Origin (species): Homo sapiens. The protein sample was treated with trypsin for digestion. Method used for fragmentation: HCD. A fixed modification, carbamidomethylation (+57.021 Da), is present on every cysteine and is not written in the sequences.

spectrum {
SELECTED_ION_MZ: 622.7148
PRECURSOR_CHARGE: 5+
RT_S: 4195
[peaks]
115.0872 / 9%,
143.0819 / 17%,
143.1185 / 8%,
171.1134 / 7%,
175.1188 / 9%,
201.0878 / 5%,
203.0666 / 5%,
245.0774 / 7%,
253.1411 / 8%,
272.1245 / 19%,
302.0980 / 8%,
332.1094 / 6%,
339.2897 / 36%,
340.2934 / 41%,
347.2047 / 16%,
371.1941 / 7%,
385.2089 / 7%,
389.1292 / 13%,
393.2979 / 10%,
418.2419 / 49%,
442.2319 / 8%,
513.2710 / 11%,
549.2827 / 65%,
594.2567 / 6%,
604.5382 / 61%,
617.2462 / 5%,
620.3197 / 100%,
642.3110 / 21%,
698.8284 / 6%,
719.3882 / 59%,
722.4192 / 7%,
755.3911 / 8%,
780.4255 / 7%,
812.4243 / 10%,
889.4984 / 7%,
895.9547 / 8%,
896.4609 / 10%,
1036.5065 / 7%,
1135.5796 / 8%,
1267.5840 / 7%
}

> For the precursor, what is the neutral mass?
3108.538 Da, found by subtracting 1.00728 from the m/z and multiplying the difference by 5.

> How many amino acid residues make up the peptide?
A total of 31 residues.

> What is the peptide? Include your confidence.
AAELGAELGAQAISHLEEVSDEGIVAMATAR
Estimated confidence: 99%
Alternatives: none close

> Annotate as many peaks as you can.
620.3197: y6+
549.2827: y5+
719.3882: y7+
418.2419: y4+
642.3110: b7+
272.1245: b3+
143.0819: b2+
347.2047: y3+
389.1292: int(SDEG)
513.2710: b6+
896.4609: b18++ iso1
812.4243: b9+
175.1188: y1+
115.0872: a2+
143.1185: int(LG-CO)
442.2319: b5+
302.0980: int(DEG)
755.3911: b8+
895.9547: b18++
889.4984: y9+
171.1134: int(LG)
385.2089: b4+
371.1941: int(AELG)
245.0774: int(DE)
332.1094: int(SDE)
201.0878: int(AE)
203.0666: int(SD)

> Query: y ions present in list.
y1, y3, y4, y5, y6, y7 and y9.

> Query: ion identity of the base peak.
The identity of the m/z 620.3197 peak is y6+: the last 6 residues (AMATAR), charge 1+.